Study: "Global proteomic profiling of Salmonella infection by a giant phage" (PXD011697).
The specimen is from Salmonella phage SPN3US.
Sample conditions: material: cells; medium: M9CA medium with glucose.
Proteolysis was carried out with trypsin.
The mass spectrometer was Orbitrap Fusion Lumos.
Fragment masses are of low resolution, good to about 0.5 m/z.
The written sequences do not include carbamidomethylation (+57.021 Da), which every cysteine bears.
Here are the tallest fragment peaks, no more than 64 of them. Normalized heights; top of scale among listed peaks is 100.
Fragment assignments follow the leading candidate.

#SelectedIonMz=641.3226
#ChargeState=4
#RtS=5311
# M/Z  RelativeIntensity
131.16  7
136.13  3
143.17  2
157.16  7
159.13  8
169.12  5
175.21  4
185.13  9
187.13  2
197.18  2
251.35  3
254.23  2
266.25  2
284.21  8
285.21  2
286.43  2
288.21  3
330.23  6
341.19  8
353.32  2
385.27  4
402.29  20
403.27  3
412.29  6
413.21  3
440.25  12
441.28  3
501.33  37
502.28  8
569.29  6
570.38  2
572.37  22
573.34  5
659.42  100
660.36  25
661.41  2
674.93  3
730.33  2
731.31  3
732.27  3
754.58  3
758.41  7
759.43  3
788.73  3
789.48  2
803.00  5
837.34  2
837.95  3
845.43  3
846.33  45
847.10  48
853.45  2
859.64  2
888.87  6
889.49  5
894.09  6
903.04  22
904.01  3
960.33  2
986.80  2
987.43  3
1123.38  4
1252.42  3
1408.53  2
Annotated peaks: 136.13: imm Y | 175.21: y1 | 185.13: b2 | 266.25: b3-H2O | 284.21: b3 | 288.21: y2 | 330.23: y6^2 | 341.19: b4 | 385.27: y3-NH3 | 402.29: y3 | 403.27: y3 isotope | 412.29: a5 | 440.25: b5 | 441.28: b5 isotope | 501.33: y4 | 502.28: y4 isotope | 569.29: b6 | 570.38: b6 isotope | 572.37: y5 | 573.34: y5 isotope | 659.42: y6 | 660.36: y6 isotope | 674.93: b12^2 | 731.31: b13^2 | 732.27: b7 | 758.41: y7 | 759.43: y7 isotope | 846.33: b15^2 | 853.45: y8-H2O | 903.04: b16^2
Call: SPVGVEYDDTERLDDLVSAVNIR, very strong, 99%
Modifications: none | Theoretical neutral mass: 2561.2609 Da | Mass error: +0.1 ppm | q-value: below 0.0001 | Source protein: Putative major capsid protein (SPN3US_0075, G5DEG8) | Residues: 474-496 | Taxon: Salmonella phage | Precursor neutral mass: 2561.261 Da | Stretches of unproven order: S1-P2, D8-R12